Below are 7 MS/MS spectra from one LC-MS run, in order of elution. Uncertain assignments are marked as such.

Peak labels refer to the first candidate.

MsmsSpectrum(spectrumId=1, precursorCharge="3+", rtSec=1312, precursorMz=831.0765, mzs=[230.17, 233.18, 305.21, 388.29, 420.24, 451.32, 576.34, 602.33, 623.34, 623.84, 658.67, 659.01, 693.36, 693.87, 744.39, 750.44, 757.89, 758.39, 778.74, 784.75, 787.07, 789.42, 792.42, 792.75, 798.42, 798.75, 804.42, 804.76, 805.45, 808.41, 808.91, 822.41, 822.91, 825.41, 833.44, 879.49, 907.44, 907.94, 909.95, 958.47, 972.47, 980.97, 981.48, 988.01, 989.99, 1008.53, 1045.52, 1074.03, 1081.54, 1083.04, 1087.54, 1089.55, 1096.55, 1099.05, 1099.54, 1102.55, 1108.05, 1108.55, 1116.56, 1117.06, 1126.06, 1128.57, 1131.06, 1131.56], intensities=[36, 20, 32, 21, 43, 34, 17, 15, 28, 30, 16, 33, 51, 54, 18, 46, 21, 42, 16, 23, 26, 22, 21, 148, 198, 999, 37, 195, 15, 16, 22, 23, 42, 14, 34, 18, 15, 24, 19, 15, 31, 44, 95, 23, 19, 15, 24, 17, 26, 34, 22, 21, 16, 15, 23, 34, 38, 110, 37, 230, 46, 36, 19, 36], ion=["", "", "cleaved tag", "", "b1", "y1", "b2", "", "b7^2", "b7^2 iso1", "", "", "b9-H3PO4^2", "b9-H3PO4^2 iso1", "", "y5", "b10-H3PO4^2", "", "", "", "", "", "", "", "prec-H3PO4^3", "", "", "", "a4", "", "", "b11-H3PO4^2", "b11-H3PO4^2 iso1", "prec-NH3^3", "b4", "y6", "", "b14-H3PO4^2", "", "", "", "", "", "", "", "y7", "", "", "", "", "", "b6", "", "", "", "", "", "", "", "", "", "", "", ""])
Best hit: (tmtpro)-DRQEQQRAS(ph)EEGGGQK(tmtpro) (99%)

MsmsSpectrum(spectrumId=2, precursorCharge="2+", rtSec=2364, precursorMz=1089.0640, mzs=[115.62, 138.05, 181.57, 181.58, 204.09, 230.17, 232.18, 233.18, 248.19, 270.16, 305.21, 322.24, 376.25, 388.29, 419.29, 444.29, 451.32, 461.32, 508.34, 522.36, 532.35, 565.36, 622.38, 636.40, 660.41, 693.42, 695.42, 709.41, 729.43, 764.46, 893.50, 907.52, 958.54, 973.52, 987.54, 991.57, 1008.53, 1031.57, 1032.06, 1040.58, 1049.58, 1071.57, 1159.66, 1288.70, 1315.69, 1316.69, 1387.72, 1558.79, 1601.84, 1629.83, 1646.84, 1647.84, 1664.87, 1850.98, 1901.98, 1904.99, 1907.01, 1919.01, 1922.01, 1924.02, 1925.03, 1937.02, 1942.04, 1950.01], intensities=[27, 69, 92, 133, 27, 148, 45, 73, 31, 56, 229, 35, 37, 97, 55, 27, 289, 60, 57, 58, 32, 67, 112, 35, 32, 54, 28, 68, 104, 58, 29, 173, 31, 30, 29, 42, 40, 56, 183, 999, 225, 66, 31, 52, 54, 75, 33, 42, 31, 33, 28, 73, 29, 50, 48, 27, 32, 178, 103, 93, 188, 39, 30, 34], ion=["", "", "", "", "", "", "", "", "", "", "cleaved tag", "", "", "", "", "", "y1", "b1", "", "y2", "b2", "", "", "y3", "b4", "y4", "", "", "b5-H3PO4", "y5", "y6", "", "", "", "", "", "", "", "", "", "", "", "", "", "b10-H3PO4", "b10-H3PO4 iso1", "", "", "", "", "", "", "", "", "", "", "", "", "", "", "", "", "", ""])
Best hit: (tmtpro)-RAAGS(ph)QESLEAGNAK(tmtpro) (60%); or (tmtpro)-RAAGSQES(ph)LEAGNAK(tmtpro) (30%)
Localization is not certain.

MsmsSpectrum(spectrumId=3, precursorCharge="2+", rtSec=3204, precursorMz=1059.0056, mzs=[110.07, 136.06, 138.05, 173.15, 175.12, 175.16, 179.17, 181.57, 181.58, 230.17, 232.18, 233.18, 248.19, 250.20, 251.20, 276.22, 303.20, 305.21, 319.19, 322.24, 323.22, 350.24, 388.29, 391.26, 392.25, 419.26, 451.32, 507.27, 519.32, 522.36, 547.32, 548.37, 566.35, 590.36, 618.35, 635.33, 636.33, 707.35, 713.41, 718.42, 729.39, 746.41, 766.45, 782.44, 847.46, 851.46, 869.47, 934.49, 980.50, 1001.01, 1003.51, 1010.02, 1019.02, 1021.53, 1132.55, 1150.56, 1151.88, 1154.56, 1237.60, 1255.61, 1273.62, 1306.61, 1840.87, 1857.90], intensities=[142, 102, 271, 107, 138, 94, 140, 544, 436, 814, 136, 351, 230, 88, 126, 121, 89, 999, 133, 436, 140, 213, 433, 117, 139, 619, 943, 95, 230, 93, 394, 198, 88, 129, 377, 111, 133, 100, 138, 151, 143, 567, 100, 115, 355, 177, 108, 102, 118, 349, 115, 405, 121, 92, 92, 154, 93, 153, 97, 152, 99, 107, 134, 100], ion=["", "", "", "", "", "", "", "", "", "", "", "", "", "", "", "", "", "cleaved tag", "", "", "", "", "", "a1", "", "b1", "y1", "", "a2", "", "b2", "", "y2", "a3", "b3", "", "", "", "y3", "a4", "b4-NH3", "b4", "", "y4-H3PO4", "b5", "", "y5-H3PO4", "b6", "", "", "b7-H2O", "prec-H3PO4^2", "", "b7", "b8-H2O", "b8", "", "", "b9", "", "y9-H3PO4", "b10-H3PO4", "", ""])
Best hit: (tmtpro)-NQAQTSSESS(ph)FDK(tmtpro) (98%)

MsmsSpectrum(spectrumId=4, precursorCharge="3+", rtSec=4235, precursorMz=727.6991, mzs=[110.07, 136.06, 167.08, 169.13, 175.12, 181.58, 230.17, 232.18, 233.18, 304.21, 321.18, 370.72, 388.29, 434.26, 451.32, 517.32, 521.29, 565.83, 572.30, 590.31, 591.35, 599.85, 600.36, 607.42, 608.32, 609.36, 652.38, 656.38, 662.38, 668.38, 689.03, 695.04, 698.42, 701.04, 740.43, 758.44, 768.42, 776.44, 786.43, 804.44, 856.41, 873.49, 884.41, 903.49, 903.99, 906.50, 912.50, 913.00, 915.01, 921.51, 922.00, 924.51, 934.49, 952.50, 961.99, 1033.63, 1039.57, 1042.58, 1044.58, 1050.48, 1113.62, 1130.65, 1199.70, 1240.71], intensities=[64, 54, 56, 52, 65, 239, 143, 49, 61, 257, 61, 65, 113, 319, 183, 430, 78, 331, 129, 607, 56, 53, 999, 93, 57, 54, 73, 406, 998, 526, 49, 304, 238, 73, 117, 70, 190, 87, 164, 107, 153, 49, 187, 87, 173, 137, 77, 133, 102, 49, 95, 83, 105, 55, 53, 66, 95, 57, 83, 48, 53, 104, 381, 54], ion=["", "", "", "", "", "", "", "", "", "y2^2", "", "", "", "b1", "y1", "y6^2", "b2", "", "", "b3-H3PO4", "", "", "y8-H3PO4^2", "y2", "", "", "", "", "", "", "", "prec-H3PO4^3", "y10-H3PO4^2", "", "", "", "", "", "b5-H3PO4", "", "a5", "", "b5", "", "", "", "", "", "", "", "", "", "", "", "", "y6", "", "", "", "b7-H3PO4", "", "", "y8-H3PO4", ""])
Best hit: (tmtpro)-ESS(ph)PVPS(ph)PTLDRK(tmtpro) (98%)

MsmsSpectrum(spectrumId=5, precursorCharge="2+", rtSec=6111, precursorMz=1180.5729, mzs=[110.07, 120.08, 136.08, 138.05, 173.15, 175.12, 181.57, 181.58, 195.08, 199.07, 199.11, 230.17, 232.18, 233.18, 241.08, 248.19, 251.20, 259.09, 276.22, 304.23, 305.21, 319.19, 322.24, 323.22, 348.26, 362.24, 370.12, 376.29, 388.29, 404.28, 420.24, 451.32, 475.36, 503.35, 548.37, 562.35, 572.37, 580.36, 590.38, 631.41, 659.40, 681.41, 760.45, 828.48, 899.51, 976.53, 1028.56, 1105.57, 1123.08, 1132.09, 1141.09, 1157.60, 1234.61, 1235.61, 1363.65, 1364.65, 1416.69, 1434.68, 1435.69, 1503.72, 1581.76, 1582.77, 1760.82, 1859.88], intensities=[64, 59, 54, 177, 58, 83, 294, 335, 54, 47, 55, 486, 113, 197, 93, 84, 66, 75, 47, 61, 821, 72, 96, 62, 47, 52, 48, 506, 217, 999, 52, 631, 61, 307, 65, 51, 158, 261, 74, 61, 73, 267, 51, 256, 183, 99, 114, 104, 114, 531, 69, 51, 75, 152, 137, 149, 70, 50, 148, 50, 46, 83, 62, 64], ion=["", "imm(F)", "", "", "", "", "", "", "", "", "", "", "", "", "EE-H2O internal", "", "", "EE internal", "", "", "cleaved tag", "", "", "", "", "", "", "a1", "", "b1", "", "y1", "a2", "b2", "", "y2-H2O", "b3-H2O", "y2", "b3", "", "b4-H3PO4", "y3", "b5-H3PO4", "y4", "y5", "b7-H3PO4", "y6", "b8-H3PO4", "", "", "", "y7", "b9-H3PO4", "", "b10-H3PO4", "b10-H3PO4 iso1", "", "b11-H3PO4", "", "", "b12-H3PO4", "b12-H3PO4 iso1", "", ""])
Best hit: (tmtpro)-VVSS(ph)TSEEEEAFTEK(tmtpro) (60%); or (tmtpro)-VVSST(ph)SEEEEAFTEK(tmtpro) (15%); or (tmtpro)-VVSSTS(ph)EEEEAFTEK(tmtpro) (10%); or (tmtpro)-VVS(ph)STSEEEEAFTEK(tmtpro) (10%)
Localization is not certain.

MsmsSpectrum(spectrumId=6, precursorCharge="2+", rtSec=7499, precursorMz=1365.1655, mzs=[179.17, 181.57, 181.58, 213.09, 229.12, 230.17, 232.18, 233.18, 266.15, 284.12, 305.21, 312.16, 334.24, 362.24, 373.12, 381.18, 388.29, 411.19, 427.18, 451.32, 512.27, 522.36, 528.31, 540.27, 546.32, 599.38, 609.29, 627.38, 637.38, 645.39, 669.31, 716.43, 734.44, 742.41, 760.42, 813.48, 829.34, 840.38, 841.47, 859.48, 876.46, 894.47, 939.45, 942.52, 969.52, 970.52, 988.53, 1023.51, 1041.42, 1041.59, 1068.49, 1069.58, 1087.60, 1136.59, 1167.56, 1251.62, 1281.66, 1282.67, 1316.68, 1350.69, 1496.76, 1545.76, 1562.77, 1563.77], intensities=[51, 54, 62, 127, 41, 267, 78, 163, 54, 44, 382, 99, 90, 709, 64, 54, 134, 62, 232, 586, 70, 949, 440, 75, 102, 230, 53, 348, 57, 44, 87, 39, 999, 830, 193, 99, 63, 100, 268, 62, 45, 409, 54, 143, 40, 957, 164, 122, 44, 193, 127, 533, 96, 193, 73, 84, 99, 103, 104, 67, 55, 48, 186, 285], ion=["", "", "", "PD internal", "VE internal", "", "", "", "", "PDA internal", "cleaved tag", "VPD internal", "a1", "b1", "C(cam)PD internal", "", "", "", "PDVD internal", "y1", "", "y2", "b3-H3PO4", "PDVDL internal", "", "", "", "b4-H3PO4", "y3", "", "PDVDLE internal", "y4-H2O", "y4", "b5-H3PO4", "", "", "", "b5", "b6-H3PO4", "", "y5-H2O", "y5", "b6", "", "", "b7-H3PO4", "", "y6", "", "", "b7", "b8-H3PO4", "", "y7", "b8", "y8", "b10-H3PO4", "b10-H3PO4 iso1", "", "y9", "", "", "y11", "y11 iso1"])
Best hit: (tmtpro)-GPS(ph)VDVEVPDVDLEC(cam)PDAK(tmtpro) (99%)

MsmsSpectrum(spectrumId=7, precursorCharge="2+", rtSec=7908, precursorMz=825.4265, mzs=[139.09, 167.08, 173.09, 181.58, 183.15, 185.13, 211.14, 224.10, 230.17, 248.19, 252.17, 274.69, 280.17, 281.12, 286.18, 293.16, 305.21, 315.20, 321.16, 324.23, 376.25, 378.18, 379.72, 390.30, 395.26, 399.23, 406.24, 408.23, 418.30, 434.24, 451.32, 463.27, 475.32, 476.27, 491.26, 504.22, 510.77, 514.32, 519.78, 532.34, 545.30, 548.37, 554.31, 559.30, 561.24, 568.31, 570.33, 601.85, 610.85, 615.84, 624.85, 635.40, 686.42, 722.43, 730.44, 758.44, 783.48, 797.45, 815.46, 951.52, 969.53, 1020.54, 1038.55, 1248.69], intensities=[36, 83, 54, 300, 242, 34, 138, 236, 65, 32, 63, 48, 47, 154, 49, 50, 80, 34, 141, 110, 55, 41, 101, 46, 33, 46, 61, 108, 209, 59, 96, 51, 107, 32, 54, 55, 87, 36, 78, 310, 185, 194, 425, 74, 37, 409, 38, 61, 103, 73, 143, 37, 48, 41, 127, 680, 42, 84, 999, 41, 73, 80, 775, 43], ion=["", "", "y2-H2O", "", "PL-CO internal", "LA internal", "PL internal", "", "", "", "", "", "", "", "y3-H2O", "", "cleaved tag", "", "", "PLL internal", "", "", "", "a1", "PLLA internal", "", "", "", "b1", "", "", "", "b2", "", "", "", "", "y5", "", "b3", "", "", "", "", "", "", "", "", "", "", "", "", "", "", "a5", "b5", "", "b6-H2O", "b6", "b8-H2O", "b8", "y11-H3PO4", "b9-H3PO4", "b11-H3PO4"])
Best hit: (tmtpro)-LGGPEGPGS(ph)PLLAT (99%)

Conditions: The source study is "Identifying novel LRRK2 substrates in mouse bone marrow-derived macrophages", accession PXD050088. organism=Mus musculus. Cells lysed in urea buffer, reduced, alkylated, digested with LysC and trypsin, TMTpro 16-plex labelled and pooled. Phosphopeptides enriched by sequential metal oxide affinity chromatography (SMOAC), basic reversed-phase fractionated, analysed on an Orbitrap Eclipse with HCD MS2 or SPS MS3. The enzyme used for digestion was trypsin. Fragmentation by HCD; spectra measured on Orbitrap Eclipse.